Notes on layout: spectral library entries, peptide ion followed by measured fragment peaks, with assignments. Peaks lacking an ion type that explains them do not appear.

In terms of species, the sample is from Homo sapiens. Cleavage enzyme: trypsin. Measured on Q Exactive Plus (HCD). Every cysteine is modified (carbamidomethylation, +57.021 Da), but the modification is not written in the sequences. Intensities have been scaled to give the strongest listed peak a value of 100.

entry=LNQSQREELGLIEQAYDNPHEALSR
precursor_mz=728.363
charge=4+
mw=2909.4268
  Peak m/z       Int. annotation
================================
   200.103         17     int QA
   207.112          7  int AY-CO
   211.107          9    b_2-NH3
   215.139         10  int EL-CO
   227.176         16     int LI
   228.134         42        b_2
   235.108          7     int AY
   240.098         36 int EQ-H2O
   243.110         10     int NQ
   243.134         35     int EL
   258.108         26     int EQ
   262.150         30        y_2
   279.097         20     int YD
   284.197         15    int LGL
   311.135         23 int EQA-H2O
   329.146          9    int EQA
   350.133          7    int AYD
   356.192         15        b_3
   356.691         22      y_6²⁺
   371.191         17    int IEQ
   375.235         18        y_3
   405.215         51      y_7²⁺
   446.272         50        y_4
   462.234         19      y_8²⁺
   493.240         26      b_8²⁺
   519.754         26      y_9²⁺
   569.784         20 b_10-NH3²⁺
   575.315         40        y_5
   578.292         70     b_10²⁺
   601.282         71     y_10²⁺
   634.832         34     b_11²⁺
   636.802         74     y_11²⁺
   691.831         29 y_12-H2O²⁺
   692.321         64 y_12-NH3²⁺
   700.830         32     y_12²⁺
   712.374         23        y_6
   756.346         64 y_13-H2O²⁺
   765.352         86     y_13²⁺
   809.427        100        y_7
   821.892         21     y_14²⁺
   822.398         35     b_21³⁺
   906.951         17     y_16²⁺
   923.467         49        y_8
   985.478         43        b_8
  1038.500         60        y_9
  1042.499          8 b_18-H2O²⁺
  1098.558         23        b_9
  1138.554         10   b_10-NH3
  1155.575         70       b_10
  1201.558         44       y_10
  1251.630          7   b_11-NH3
  1268.655         70       b_11
  1272.587         37       y_11
  1381.729          8       b_12
Probability: 99%